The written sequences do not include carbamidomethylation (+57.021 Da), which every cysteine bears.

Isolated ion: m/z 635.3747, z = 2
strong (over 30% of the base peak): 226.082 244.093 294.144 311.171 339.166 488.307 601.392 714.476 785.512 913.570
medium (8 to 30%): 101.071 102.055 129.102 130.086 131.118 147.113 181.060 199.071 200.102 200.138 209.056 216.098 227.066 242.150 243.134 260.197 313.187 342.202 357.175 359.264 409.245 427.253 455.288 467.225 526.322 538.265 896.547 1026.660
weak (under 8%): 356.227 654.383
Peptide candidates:
#1 ENIQAIIEVLK (0.99)
Chemical formula: C57H100N14O18 | Explained intensity: 82% | Bond coverage: 9 of 10 | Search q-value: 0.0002 | Protein: Lon protease (lon, A0A6F8EKQ1) | Taxon: Helicobacter pylori | Order taken from the database: E1-N2
Interpreted peaks: 147.113 y1, 260.197 y2, 359.264 y3, 488.307 y4, 601.392 y5, 714.476 y6, 785.512 y7, 913.570 y8, 1026.660 y9, 244.093 b2, 357.175 b3, 129.102 y1-H2O, 130.086 y1-NH3, 896.547 y8-NH3, 226.082 b2-H2O, 227.066 b2-NH3, 339.166 b3-H2O, 467.225 b4-H2O, 538.265 b5-H2O, 102.055 a1, 216.098 a2, 200.102 int. QA, 242.150 int. IQ, 243.134 int. IE, 313.187 int. IQA, 342.202 int. IEV, 427.253 int. AIIE, 455.288 int. IIEV, 101.071 immonium Q

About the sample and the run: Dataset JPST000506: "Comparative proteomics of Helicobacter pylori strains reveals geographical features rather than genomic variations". Sample details: organism: Helicobacter pylori. Proteolytic enzyme: trypsin.